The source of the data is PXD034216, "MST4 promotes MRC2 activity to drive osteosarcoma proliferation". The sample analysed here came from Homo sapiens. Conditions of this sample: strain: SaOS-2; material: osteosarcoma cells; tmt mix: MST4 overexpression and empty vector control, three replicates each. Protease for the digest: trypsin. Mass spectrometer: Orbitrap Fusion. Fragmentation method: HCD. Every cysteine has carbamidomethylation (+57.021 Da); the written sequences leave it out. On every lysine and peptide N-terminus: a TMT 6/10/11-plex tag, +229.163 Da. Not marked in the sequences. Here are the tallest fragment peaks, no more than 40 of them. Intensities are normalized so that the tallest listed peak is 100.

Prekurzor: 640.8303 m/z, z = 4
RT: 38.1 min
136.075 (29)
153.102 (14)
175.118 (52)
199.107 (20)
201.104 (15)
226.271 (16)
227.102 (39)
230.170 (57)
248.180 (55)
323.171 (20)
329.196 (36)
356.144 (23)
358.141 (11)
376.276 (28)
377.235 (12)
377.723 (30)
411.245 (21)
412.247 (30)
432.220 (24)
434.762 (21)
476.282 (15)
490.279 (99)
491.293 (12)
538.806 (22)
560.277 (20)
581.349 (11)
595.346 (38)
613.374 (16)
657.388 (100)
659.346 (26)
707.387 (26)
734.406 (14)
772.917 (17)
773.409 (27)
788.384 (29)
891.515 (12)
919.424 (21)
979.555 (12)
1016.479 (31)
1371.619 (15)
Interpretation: RVGDPPQPLPEEPMEVQGAER
Confidence in the match: 0.99
PTMs: only the fixed ones
Intensity explained: 67%
Organism: Homo sapiens
Order not fixed by the main ion series: R1-D4, P6-Q7, P10-E12, G18-E20
Assignments: y1 (175.118), internal PE-CO (199.107), internal PE (227.102), tag ion (230.170), internal PPQ (323.171), b4^2 (329.196), internal PEE (356.144), internal EPM (358.141), b5^2 (377.723), y4 (432.220), b7^2 (490.279), b8^2 (538.806), y5 (560.277), b9^2 (595.346), b4 (657.388), y6 (659.346), b12^2 (772.917), y7 (788.384), y8 (919.424), b7 (979.555), y9 (1016.479), y12 (1371.619)